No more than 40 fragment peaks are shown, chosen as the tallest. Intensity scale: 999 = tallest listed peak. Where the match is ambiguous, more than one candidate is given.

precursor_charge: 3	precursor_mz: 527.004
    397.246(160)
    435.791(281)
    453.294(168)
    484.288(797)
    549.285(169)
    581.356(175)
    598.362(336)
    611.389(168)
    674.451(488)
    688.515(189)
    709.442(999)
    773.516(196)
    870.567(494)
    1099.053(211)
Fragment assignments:
397.246 → int(PVTV)
435.791 → y8++
484.288 → b4
674.451 → y6
709.442 → b6
773.516 → y7
870.567 → y8
What it could be:
- VRVEPKPVTVTIIK (confidence 90%)
Modifications: none; Elemental formula: C73H131N19O19; Monoisotopic mass: 1577.9869 Da; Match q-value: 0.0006; Source protein: Protein ECERIFERUM 26 (CER26, Q9SVM9); Protein positions: 274-287; Species: Arabidopsis thaliana

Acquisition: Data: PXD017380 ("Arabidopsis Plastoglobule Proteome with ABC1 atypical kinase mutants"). The sample comes from Arabidopsis thaliana. Digestion: trypsin. Spectra were acquired on Q Exactive.